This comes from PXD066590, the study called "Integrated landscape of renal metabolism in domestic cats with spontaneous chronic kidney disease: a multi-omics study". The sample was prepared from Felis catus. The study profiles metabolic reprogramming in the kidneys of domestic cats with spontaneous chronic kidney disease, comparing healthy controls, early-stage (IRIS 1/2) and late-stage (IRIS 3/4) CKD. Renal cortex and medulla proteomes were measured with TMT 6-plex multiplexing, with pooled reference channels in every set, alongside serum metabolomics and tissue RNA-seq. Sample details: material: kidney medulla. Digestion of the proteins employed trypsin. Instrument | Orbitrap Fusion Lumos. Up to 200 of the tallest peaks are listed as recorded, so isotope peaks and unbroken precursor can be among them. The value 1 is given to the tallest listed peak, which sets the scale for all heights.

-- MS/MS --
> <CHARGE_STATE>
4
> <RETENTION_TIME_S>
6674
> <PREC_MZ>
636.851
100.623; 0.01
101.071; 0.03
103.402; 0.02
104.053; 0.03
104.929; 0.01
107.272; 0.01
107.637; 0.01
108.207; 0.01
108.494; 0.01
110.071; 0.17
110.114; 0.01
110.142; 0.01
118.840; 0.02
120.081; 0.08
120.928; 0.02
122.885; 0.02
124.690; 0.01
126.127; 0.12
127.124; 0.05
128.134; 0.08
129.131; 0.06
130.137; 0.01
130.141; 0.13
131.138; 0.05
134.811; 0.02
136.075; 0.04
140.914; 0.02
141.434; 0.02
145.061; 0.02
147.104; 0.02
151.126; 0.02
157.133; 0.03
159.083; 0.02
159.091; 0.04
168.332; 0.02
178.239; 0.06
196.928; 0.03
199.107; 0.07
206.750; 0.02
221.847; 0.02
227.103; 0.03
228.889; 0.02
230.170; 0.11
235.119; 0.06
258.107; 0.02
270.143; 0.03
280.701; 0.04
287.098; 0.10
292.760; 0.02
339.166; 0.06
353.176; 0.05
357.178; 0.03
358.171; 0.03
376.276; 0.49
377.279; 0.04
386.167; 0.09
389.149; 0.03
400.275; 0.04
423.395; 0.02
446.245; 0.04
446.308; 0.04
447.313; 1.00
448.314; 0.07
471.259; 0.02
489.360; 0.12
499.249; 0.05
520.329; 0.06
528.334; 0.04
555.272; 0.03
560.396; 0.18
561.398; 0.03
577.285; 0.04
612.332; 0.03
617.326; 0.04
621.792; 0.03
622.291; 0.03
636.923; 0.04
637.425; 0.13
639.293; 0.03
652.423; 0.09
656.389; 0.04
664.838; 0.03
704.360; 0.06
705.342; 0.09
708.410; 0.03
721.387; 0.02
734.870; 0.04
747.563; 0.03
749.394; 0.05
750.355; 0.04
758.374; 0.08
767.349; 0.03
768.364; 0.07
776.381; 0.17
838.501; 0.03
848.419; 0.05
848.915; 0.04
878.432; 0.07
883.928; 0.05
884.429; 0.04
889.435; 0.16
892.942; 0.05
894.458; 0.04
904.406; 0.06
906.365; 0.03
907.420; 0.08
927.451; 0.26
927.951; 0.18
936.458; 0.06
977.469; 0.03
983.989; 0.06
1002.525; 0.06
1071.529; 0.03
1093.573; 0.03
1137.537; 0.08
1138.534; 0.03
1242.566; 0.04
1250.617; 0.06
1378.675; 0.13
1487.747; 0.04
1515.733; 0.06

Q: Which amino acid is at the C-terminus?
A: Lysine (K)

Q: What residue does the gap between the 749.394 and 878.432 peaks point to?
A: With a residue mass of 129.043, glutamate (E) matches the gap of 129.038.

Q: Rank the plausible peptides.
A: {"DGNVLLHEMQIQHPTASLIAK[+229.1629]": 0.99}

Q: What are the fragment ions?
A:
447.313,y2
376.276,y1
927.451,b17-H2O^2
927.951,b17-H2O^2 iso1
560.396,y3
110.071,imm H
1378.675,b12
130.141,reporter ion
126.127,reporter ion
230.170,tag ion
287.098,b3
386.167,b4
128.134,reporter ion
1137.537,b10
758.374,b13^2
448.314,y2 iso1
878.432,b8
199.107,internal-PT
983.989,b18-H2O^2
936.458,b17^2
129.131,reporter ion
1515.733,b13
235.119,internal-HP
1250.617,b11
883.928,b16-H2O^2
892.942,b16^2
499.249,b5
131.138,reporter ion
749.394,b7
127.124,reporter ion
848.419,b15-H2O^2
377.279,y1 iso1
848.915,b15-H2O^2 iso1
280.701,y3^2
884.429,b16-H2O^2 iso1
1487.747,a13
104.053,imm M
612.332,b6
1138.534,b10 iso1
270.143,internal-PTA
561.398,y3 iso1
101.071,imm Q
357.178,internal-PTAS
358.171,a4
389.149,internal-EMQ
145.061,a2
471.259,a5
130.137,reporter ion

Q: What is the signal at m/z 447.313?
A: The annotation at m/z 447.313 is y2, which stands for the last 2 residues (AK), charge 1+.